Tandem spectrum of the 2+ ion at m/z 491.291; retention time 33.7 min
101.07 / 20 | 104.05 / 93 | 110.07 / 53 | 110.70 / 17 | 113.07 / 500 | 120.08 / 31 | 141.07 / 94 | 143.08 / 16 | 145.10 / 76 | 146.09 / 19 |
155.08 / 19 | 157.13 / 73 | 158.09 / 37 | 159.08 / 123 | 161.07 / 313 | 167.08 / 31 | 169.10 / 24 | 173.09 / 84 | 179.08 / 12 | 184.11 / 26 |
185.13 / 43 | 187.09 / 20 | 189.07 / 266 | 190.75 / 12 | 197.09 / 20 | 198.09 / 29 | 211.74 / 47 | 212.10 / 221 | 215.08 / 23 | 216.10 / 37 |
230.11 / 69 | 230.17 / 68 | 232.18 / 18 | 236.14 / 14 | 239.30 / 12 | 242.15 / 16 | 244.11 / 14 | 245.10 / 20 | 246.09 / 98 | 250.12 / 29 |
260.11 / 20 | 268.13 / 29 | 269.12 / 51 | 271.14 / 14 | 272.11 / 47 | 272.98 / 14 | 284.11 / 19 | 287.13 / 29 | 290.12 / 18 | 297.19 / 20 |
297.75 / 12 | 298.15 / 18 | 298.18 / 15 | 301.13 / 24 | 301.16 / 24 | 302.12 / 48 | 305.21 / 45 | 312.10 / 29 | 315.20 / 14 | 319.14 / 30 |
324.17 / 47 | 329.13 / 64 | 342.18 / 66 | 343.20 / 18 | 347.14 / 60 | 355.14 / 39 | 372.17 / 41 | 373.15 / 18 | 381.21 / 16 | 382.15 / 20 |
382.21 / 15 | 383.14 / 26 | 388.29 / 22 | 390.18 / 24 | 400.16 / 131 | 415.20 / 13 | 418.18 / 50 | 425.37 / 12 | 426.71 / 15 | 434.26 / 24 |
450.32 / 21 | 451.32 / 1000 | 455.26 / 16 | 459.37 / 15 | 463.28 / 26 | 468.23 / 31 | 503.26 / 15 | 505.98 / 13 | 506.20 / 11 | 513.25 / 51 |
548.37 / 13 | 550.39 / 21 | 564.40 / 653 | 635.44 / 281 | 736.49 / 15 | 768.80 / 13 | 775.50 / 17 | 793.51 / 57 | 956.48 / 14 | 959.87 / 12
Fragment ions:
mz,ion
104.05,imm(M)
141.07,int GT-H2O
145.10,int TA-CO
155.08,int TA-H2O
157.13,int AL-CO
159.08,int GT
161.07,a2
173.09,int TA
185.13,int AL
189.07,b2
212.10,int GTA-H2O
230.11,int GTA
246.09,b3
272.11,int MGT-H2O
290.12,int MGT
305.21,whole tag
319.14,a4
329.13,b4-H2O
343.20,int GTAL
347.14,b4
390.18,a5
400.16,b5-H2O
418.18,b5
451.32,y1
513.25,b6-H2O
564.40,y2
635.44,y3
736.49,y4
775.50,y5-H2O
793.51,y5
Rank 1: GMGTALK(tmtpro)
ID confidence: 95%
Modified residues: a TMTpro tag on K7; Chemical formula: C36[13C]7H77N9[15N]2O12S; Share of listed intensity explained: 66%; Protein: Prohibitin-2 (PHB2, Q99623); Taxon: Homo sapiens; Observed mass: 980.567 Da

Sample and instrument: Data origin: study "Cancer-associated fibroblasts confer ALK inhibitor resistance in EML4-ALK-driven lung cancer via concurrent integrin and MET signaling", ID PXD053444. The material is from Homo sapiens. Experimental condition: run type: fraction series; extract: whole proteome (no phospho-enrichment); tmt channels: vehicle (DMSO) or ALK inhibitor (AL1), monoculture or coculture with fibroblasts, 4 replicates each; fraction: 11. Digested with trypsin. Instrument: Q Exactive (fragmentation by HCD).